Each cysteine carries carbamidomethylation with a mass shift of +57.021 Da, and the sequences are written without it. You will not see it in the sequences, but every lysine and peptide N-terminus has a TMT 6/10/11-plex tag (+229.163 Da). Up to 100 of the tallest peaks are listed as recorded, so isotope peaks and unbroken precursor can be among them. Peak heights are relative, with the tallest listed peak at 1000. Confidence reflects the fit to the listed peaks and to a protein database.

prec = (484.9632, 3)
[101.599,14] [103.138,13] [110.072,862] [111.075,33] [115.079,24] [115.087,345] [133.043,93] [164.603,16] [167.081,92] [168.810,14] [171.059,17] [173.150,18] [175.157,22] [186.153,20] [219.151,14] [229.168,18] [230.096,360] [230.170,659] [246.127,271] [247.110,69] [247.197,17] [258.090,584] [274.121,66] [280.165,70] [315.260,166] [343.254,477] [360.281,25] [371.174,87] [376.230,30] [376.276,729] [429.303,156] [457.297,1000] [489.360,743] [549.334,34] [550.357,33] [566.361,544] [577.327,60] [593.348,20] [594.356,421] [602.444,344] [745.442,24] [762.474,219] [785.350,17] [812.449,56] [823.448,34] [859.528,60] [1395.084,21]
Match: LNHPCIIK
P(correct): 0.99
PTMs: only the fixed ones; Molecular formula: C60[13C]8H115N15[15N]2O15S; Monoisotopic mass: 1451.8688 Da; Error: -0.7 ppm; Explained intensity: 88%; Precursor neutral mass: 1451.868 Da; Residues whose order the peaks leave open: none
Marked peaks: 376.276 = y1; 489.360 = y2; 602.444 = y3; 762.474 = y4; 859.528 = y5; 343.254 = b1; 457.297 = b2; 594.356 = b3; 745.442 = y4-17; 577.327 = b3-17; 315.260 = a1; 429.303 = a2; 566.361 = a3; 230.096 = int(PC-28); 246.127 = int(CI-28); 258.090 = int(PC); 274.121 = int(CI); 371.174 = int(PCI); 110.072 = immonium H; 133.043 = immonium C(cam); 230.170 = tag ion; 111.075 = immonium H+i

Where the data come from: Sampled organism(s): Homo sapiens. Recorded for this sample: material: lysate mix of HEK293, K-562, HepG2 cells and placenta; method: kinobeads pull-down, TMT labelled. The protease here was trypsin.